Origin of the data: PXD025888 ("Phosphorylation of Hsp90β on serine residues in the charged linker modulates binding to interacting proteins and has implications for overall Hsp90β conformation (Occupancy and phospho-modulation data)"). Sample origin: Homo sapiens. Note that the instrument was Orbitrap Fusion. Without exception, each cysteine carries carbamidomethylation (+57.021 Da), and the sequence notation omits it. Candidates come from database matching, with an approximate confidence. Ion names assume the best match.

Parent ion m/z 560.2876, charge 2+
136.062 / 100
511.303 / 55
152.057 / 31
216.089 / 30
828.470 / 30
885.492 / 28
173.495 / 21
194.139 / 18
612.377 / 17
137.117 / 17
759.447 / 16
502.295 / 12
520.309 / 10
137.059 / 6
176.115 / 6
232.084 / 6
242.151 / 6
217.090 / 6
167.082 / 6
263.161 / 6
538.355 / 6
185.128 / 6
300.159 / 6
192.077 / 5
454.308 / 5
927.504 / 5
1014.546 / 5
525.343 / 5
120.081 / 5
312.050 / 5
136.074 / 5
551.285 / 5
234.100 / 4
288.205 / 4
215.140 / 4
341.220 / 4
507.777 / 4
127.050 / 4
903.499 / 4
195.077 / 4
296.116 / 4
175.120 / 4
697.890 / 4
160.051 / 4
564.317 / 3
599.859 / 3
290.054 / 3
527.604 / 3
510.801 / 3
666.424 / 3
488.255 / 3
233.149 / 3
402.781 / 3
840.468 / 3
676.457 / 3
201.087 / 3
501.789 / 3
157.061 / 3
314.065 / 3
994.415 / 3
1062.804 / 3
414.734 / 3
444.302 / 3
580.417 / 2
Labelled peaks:
185.128	y1
242.151	y2
341.220	y3
454.308	y4
525.343	y5
612.377	y6
759.447	y7
194.139	b2
828.470	y8-H3PO4
414.734	y8-H3PO4++
885.492	y9-H3PO4
263.161	b3-H3PO4
511.303	prec-H3PO4++
551.285	prec-H2O++
120.081	immonium F
Proposed sequence: K(+8)GS(ph)FSALVGR(+10) (confidence 0.99)
Calculated monoisotopic mass: 1118.5604 Da | Matched intensity: 35% | Backbone bonds with an ion: 8 of 9 | Source protein: Cullin-4A (CUL4A, Q13619) | Location: 8-17